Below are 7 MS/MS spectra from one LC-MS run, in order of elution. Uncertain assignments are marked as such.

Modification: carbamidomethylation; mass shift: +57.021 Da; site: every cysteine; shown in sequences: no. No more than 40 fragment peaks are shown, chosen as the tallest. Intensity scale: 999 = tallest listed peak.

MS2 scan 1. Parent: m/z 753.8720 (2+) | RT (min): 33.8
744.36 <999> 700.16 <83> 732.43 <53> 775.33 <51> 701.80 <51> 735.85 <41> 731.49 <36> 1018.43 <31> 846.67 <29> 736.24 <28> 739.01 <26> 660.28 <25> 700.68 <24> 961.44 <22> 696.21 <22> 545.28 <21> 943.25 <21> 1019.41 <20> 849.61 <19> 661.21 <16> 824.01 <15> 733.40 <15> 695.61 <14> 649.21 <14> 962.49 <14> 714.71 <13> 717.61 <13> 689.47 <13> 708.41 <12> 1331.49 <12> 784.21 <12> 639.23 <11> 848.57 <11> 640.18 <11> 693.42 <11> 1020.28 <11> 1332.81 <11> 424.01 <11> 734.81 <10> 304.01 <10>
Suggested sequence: EVMKGDDADEIKR selected as M+1
Conf.: confident
Formula: C61H104N18O24S
Share of listed intensity explained: 61%
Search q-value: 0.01
Order not fixed by the main ion series: E1-K4, G5-D7, A8-R13
Interpreted peaks: 731.49: y6, 744.36: parent-H2O++, 775.33: b7, 1018.43: y9, 1019.41: y9 isotope

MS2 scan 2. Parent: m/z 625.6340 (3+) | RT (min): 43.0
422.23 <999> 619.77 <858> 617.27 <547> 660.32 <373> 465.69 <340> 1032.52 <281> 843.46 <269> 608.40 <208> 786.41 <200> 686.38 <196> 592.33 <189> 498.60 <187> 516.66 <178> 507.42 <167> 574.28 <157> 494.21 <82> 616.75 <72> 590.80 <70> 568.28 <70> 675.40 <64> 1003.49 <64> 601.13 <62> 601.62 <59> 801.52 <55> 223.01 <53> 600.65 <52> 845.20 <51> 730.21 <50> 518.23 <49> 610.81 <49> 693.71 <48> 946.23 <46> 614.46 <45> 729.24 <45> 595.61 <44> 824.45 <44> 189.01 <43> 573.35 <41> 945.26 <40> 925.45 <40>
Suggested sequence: STDPN(+0.98)DKDASPADAAATVK
Conf.: tentative
Interpreted peaks: 189.01: b2, 422.23: y9++, 465.69: y10++, 516.66: b10++, 601.13: b12++, 619.77: parent-H2O+++, 675.40: y7, 786.41: y16++, 843.46: y9, 945.26: b9, 1032.52: b10

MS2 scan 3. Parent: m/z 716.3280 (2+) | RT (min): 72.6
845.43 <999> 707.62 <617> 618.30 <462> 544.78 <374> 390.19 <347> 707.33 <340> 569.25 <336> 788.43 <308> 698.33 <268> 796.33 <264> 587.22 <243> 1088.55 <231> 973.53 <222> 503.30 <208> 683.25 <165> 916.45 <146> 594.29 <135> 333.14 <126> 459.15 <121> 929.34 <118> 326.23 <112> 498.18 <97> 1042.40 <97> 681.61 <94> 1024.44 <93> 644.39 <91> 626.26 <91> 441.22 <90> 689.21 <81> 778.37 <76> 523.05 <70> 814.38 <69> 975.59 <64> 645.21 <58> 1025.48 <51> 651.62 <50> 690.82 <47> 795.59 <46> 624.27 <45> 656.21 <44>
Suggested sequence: EDVN(+0.98)GAGGLDIGGEK
Conf.: confident
Formula: C58H94N16O26
Share of listed intensity explained: 82%
Order not fixed by the main ion series: E1-D2, G8-L9, G13-K15
Interpreted peaks: 326.23: b3-H2O, 333.14: y3, 390.19: y4, 441.22: b4-H2O, 459.15: b4, 498.18: b5-H2O, 503.30: y5, 544.78: y12++, 569.25: b6-H2O, 587.22: b6, 594.29: y13++, 618.30: y6, 626.26: b7-H2O, 644.39: b7, 683.25: b8-H2O, 707.62: parent-H2O++, 788.43: y8, 796.33: b9-H2O, 814.38: b9, 845.43: y9, 916.45: y10, 929.34: b10, 973.53: y11, 1024.44: b11-H2O, 1042.40: b11, 1088.55: y12

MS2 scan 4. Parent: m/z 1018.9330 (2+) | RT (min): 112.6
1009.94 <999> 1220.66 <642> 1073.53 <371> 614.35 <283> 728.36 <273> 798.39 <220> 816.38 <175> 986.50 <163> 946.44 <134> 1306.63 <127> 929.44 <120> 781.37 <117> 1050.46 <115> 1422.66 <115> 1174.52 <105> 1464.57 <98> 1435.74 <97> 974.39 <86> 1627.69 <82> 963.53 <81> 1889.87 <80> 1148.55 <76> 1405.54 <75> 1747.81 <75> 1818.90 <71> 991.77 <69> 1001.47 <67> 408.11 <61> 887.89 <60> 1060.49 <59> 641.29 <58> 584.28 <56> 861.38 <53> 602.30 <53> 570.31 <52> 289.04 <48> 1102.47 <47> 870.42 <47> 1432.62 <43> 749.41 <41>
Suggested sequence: ASVACLSGDAQDMSAYMEK selected as M+3
Conf.: fairly confident
Formula: C82H132N22O32S3
Share of listed intensity explained: 22%
Order not fixed by the main ion series: A1-L6, S7-D9, D12-M13, M17-K19
Interpreted peaks: 570.31: y4, 584.28: b6-H2O, 602.30: b6, 641.29: y5, 728.36: y6 or b8-H2O, 861.38: b9, 929.44: y17-H2O++, 974.39: y8, 1060.49: b11, 1102.47: y9, 1306.63: b13, 1432.62: y13, 1464.57: b15, 1627.69: b16

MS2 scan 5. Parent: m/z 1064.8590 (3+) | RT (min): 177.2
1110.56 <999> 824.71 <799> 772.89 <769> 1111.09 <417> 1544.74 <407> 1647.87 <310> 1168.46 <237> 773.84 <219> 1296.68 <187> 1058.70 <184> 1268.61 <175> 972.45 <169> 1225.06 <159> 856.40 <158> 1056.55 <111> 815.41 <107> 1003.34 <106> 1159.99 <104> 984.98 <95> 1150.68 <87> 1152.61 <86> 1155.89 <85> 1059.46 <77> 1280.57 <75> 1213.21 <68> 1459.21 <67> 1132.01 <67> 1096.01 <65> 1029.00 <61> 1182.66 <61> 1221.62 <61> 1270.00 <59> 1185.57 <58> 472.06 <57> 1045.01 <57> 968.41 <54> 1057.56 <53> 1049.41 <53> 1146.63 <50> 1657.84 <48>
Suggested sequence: AIQGMVGSLDPHSQLLPPEAFEELQIDTR selected as M+1
Conf.: leaning
Other contenders: AIQGMVGSLDPHSQ(+0.98)LLPPEAFEELQIDTR (doubtful)
Interpreted peaks (first sequence): 772.89: y13++, 815.41: b16-H2O++, 824.71: b16++, 856.40: y7-H2O, 972.45: b10, 984.98: y17-NH3++ or y17-H2O++, 1003.34: y27+++ or y8, 1058.70: parent-H2O+++, 1110.56: y19++, 1150.68: y9 or b22-H2O++, 1159.99: b22++, 1168.46: y20++, 1221.62: y10, 1225.06: y21++, 1268.61: y22++, 1280.57: b24++, 1296.68: y23++, 1459.21: b27++, 1544.74: y13, 1647.87: b16, 1657.84: y14

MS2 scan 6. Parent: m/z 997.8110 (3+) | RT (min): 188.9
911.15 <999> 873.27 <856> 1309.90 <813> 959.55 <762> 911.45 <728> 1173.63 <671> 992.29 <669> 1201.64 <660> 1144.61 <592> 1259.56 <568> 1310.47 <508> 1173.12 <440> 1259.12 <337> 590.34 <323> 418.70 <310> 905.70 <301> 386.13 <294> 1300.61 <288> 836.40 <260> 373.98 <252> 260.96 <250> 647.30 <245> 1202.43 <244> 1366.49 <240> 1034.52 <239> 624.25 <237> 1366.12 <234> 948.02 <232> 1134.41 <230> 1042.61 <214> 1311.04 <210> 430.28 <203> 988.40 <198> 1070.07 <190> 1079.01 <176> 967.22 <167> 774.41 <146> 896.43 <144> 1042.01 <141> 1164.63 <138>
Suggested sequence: IFITN(+0.98)GGPLAGFYSVLCQTDPDASPGHR
Conf.: fairly confident
Formula: C133H199N35O42S
Share of listed intensity explained: 49%
Order not fixed by the main ion series: I1-F2, P8-G11, F12-D20, P21-D22, A23-R28
Interpreted peaks: 260.96: b2, 373.98: b3, 418.70: y8++, 590.34: b5, 624.25: y6, 647.30: b6, 836.40: y8, 896.43: b9-H2O, 911.15: y26+++, 1034.52: y10-H2O, 1042.61: b11, 1079.01: b20++, 1144.61: y21++, 1173.12: y22++, 1201.64: y23++, 1259.56: y24++, 1300.61: y25-H2O++, 1309.90: y25++, 1366.49: y26++

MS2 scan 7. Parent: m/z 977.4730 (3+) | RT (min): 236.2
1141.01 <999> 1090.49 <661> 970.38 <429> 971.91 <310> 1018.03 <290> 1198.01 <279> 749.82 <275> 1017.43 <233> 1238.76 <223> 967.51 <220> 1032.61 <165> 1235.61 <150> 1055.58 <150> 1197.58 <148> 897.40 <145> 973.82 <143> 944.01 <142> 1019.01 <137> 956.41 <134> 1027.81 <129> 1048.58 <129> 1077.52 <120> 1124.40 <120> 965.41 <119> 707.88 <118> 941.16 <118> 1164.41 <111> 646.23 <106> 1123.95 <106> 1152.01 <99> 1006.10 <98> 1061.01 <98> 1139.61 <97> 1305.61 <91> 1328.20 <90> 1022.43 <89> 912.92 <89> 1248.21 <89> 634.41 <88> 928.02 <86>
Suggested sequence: GDFDTLTFFNSWITHVTDEGWLAEK selected as M+1
Conf.: fairly confident
Formula: C136H189N31O42
Share of listed intensity explained: 43%
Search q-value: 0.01
Order not fixed by the main ion series: G1-F3, F9-W12, I13-V16, T17-G20, L22-K25
Interpreted peaks: 646.23: y5, 749.82: y13++, 897.40: b8, 1017.43: y17++, 1048.58: y9, 1090.49: y18++, 1141.01: y19++, 1198.01: y20++, 1235.61: b21++, 1248.21: y21++, 1305.61: y22++

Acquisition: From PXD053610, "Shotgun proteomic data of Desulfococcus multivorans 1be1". Organism(s): Desulfococcus multivorans DSM 2059. Proteogenomic study of how Desulfobacteraceae sulfate-reducing bacteria achieve nutritional versatility. Desulfococcus multivorans 1be1 was grown on many single substrates (17 conditions), and whole-cell soluble proteomes from three biological replicates per substrate were profiled by shotgun LC-MS/MS to find substrate-specific and constitutive proteins. Recorded for this sample: strain: 1be1 (DSM 2059); material: cells; extract: whole-cell lysate, tryptic digest (soluble proteins, shotgun). The sample was digested using trypsin. For these measurements the instrument was Bruker Daltonics amaZon series. Fragment masses are of low resolution, good to about 0.5 m/z.